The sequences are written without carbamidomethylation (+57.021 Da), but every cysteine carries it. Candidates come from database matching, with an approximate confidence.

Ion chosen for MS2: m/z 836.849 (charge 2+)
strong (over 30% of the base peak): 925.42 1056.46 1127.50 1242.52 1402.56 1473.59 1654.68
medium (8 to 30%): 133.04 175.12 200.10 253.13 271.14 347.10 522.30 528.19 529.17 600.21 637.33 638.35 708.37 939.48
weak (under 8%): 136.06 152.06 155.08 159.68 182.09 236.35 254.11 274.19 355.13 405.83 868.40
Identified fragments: {"y1 +R": 175.12, "y2 +V": 274.19, "y4 +TF": 522.30, "y5 +D": 637.33, "y6 +A": 708.37, "y7 +C": 868.40, "y8 +G": 925.42, "y9 +M": 1056.46, "y10 +A": 1127.50, "y11 +D": 1242.52, "y12 +C": 1402.56, "y13 +A": 1473.59, "b2 +QA": 200.10, "b3 +A": 271.14, "b2-18": 182.09, "b3-18": 253.13, "b3-17": 254.11, "b5-18": 528.19, "b5-17": 529.17, "b6-17": 600.21, "int(ACD)": 347.10, "imm. C(cam)": 133.04}
Proposed peptide: QAACDAMGCADTFVR 99%
PTMs: only the fixed ones; Elemental formula: C66H105N21O24S3; Calculated monoisotopic mass: 1671.6803 Da; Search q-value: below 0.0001; Precursor neutral mass: 1671.683 Da; Order taken from the database: Q1-A2, T12-F13

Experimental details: Sample: Salmonella enterica subsp. enterica serovar Typhimurium str. 14028S. Experimental condition: strain: 14028s (NCTC 12023); genotype: wild type; material: whole cell lysate; treatment: growth temperature 20 °C; medium: LB medium. Peptides were produced with trypsin as the protease. The measurements were made on Q Exactive.